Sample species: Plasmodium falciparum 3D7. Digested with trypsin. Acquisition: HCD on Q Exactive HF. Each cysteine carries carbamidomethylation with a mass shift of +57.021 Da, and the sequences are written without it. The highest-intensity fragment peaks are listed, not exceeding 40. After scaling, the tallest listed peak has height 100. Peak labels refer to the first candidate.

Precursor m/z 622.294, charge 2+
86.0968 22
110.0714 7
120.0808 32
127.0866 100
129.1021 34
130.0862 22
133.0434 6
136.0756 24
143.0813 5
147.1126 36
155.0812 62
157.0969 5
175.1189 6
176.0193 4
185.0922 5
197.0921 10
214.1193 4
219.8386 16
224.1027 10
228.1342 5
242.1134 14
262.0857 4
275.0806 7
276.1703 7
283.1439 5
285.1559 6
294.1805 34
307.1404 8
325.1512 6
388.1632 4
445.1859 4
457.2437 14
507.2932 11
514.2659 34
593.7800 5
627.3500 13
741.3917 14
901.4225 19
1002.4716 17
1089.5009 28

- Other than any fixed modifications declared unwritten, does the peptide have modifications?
  No.

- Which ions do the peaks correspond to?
  147.11 -> y1 +K, 294.18 -> y2 +F, 457.24 -> y3 +Y, 514.27 -> y4 +G, 627.35 -> y5 +L, 741.39 -> y6 +N, 901.42 -> y7 +C, 1002.47 -> y8 +T, 1089.50 -> y9 +S, 593.78 -> y10++ +P, 155.08 -> b2 +GP, 242.11 -> b3 +S, 129.10 -> y1-H2O, 130.09 -> y1-NH3, 276.17 -> y2-H2O, 224.10 -> b3-H2O, 325.15 -> b4-H2O, 127.09 -> a2, 214.12 -> a3, 157.10 -> int(PS-CO), 185.09 -> int(PS), 228.13 -> int(NL), 262.09 -> int(TC), 275.08 -> int(CN), 285.16 -> int(NLG), 388.16 -> int(CNL), 445.19 -> int(CNLG), 86.10 -> L/I immonium, 120.08 -> F immonium, 133.04 -> C(cam) immonium, 136.08 -> Y immonium

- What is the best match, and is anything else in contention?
  GPSTCNLGYFK [0.99]

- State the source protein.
  Long-chain-fatty-acid--CoA ligase (PF3D7_0525100, Q8I3L4), residues 486 to 496.

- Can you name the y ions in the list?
  y1, y2, y3, y4, y5, y6, y7, y8, y9 and y10.

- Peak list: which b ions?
  b2 and b3.